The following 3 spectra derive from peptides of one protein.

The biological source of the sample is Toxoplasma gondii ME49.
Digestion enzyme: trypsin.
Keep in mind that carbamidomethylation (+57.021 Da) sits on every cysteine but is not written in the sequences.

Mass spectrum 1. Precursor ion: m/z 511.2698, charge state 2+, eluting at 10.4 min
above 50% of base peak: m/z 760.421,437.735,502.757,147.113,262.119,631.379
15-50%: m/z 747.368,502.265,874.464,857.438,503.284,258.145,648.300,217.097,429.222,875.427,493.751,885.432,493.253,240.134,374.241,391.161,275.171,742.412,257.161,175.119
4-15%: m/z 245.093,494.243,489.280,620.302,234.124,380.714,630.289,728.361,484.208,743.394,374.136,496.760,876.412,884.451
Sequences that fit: {"FNEKEVQK": "99%"}
Matched peaks: [(147.113, "y(1) +K"), (275.171, "y(2) +Q"), (374.241, "y(3) +V"), (503.284, "y(4) +E"), (631.379, "y(5) +K"), (760.421, "y(6) +E"), (380.714, "y(6) 2+"), (874.464, "y(7) +N"), (437.735, "y(7) 2+"), (262.119, "b(2) +FN"), (391.161, "b(3) +E"), (648.300, "b(5) +KE"), (747.368, "b(6) +V"), (875.427, "b(7) +Q"), (257.161, "y(2)-H2O"), (258.145, "y(2)-NH3"), (742.412, "y(6)-H2O"), (743.394, "y(6)-NH3"), (857.438, "y(7)-NH3"), (429.222, "y(7)-NH3 2+"), (245.093, "b(2)-NH3"), (374.136, "b(3)-NH3"), (630.289, "b(5)-H2O"), (234.124, "a(2)"), (620.302, "a(5)"), (502.265, "parent-H2O 2+"), (502.757, "parent-NH3 2+")]

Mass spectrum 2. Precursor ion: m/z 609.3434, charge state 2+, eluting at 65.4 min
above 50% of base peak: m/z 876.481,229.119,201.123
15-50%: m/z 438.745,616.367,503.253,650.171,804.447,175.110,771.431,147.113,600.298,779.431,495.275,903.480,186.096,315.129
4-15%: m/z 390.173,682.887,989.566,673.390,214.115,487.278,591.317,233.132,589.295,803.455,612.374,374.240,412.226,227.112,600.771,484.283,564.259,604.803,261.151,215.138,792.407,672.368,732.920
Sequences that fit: {"DLLPYEIINK": "99%"}
Matched peaks: [(147.113, "y(1) +K"), (374.240, "y(3) +IN"), (616.367, "y(5) +EI"), (779.431, "y(6) +Y"), (876.481, "y(7) +P"), (438.745, "y(7) 2+"), (989.566, "y(8) +L"), (229.119, "b(2) +DL"), (201.123, "a(2)"), (503.253, "internal LPYE")]

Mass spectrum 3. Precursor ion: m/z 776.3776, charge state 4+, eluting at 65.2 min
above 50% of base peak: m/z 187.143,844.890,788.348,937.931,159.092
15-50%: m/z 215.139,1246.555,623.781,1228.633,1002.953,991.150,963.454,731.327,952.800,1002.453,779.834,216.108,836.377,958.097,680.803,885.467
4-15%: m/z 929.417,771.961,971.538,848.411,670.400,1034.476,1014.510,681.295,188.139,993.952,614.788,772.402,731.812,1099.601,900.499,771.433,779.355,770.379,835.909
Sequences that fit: {"TILDKVTEAQEWLNTNPDADAEETRDK": "99%"}
Matched peaks: [(848.411, "y(7)"), (1034.476, "y(9) +AD"), (1246.555, "y(11) +PD"), (623.781, "y(11) 2+"), (680.803, "y(12) 2+ +N"), (731.327, "y(13) 2+ +T"), (788.348, "y(14) 2+ +N"), (844.890, "y(15) 2+ +L"), (937.931, "y(16) 2+ +W"), (1002.453, "y(17) 2+ +E"), (215.139, "b(2) +TI"), (900.499, "b(8)"), (971.538, "b(9) +A"), (1099.601, "b(10) +Q"), (1228.633, "b(11) +E"), (779.834, "y(14)-NH3 2+"), (836.377, "y(15)-NH3 2+"), (929.417, "y(16)-NH3 2+"), (187.143, "a(2)"), (159.092, "imm W"), (1002.953, "y(17) 2+ M+1")]

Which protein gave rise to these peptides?
Chaperonin protein BiP (TGME49_311720, A0A125YJG5).

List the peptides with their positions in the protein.
FNEKEVQK (113-120), DLLPYEIINK (123-132), TILDKVTEAQEWLNTNPDADAEETRDK (600-626).

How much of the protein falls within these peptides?
They cover 45 of 668 residues (7%).